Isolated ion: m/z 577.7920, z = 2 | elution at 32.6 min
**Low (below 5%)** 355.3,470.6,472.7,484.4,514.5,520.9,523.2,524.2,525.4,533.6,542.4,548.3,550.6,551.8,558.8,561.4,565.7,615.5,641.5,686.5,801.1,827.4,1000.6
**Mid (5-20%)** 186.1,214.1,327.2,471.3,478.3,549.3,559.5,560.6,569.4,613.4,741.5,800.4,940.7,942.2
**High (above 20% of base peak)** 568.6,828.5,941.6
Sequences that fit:
1) NVISQEEAEK[Label:13C(6)15N(2)] [firm, 99%]
Formula: C41[13C]6H79N11[15N]2O20
Share of listed intensity explained: 72%
Protein: Organic hydroperoxide resistance protein-like (SAV0828, Q99VH8)
Species: Staphylococcus aureus
Measured neutral mass: 1153.569 Da
Residues whose order the peaks leave open: A8-E9
Assignments: y8 at 941.6, y7 at 828.5, parent-H2O 2+ at 568.6, b3 at 327.2, b2 at 214.1, a2 at 186.1, y8 2+ at 471.3, y6 at 741.5, y5 at 613.4, b7 at 800.4, y4 at 484.4, y3 at 355.3, b5 at 542.4, b9 at 1000.6, b5-NH3 at 525.4, y9 2+ at 520.9

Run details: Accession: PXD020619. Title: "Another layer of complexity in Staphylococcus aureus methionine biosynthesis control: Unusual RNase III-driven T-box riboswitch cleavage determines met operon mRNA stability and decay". This sample is of Staphylococcus aureus subsp. aureus str. Newman origin. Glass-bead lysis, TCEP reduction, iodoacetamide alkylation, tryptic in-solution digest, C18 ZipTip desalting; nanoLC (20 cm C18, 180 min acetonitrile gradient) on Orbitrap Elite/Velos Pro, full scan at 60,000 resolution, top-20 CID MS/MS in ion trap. Digested with trypsin. Method used for fragmentation: CID. MS2 resolution: low (0.5 m/z tolerance).